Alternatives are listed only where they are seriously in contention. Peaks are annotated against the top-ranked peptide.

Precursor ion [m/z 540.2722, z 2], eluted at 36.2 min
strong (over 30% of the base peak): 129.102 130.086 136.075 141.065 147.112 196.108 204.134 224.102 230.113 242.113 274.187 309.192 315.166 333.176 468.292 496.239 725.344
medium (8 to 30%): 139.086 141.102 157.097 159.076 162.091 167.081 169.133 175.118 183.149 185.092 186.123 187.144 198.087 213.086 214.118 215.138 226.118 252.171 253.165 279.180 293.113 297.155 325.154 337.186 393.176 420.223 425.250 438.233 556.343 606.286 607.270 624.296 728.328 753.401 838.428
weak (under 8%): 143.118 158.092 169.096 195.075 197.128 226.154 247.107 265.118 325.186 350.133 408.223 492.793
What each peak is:
  147.11 y1+ +K
  204.13 y2+ +G
  333.18 y3+ +E
  496.24 y4+ +Y
  624.30 y5+ +Q
  725.34 y6+ +T
  838.43 y7+ +L
  141.07 b2+ +(+26)-GG
  242.11 b3+ +T
  129.10 y1-H2O+
  130.09 y1-NH3+
  186.12 y2-H2O+
  315.17 y3-H2O+
  606.29 y5-H2O+
  607.27 y5-NH3+
  224.10 b3-H2O+
  337.19 b4-H2O+
  438.23 b5-H2O+
  214.12 a3+
  159.08 GT internal
  187.14 TL-CO internal
  197.13 TL-H2O internal
  215.14 TL internal
  230.11 TQ internal
  265.12 YE-CO internal
  293.11 YE internal
  350.13 YEG internal
  393.18 TQY internal
  136.08 Y immonium
ID: (+26)-GGTLTQYEGK - fairly confident
Backbone bonds with an ion: 8 of 9
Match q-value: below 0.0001
From protein: UTP--glucose-1-phosphate uridylyltransferase (UGP2, Q16851)
Location: 292-301
Species: Homo sapiens
Precursor neutral mass: 1078.530 Da

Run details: The sample is from Homo sapiens. Proteins were subjected to digestion with trypsin. The mass spectrometer used was Q Exactive HF, with HCD as the fragmentation method.